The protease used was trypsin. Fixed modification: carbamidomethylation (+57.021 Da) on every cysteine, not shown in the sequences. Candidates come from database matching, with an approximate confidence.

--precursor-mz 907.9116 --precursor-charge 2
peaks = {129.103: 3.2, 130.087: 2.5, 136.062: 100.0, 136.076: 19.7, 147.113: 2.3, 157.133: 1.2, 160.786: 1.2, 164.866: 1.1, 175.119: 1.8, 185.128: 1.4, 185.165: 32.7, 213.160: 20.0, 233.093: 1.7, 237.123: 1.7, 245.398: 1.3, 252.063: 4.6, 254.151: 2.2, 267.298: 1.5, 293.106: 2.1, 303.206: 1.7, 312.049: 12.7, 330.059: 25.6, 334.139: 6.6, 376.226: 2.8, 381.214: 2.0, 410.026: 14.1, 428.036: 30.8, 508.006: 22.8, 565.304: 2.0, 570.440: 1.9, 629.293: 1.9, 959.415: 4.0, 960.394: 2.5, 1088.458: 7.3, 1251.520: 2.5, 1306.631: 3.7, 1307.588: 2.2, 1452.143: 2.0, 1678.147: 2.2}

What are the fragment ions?
y1-H2O (129.103), y1-NH3 (130.087), Y immonium (136.076), y1 (147.113), a2 (185.165), b2 (213.160), b3 (376.226), y3 (381.214), y5 (629.293), y8 (959.415), y9 (1088.458), y10 (1251.520)

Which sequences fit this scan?
VIYSTYESNETM(ox)YAK (99%)

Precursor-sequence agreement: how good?
Since the calculated m/z is 907.9113, the error works out to +0.3 ppm.

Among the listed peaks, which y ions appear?
y1, y3, y5, y8, y9 and y10.

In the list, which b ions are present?
b2 and b3.

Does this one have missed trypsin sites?
Missed cleavages: none.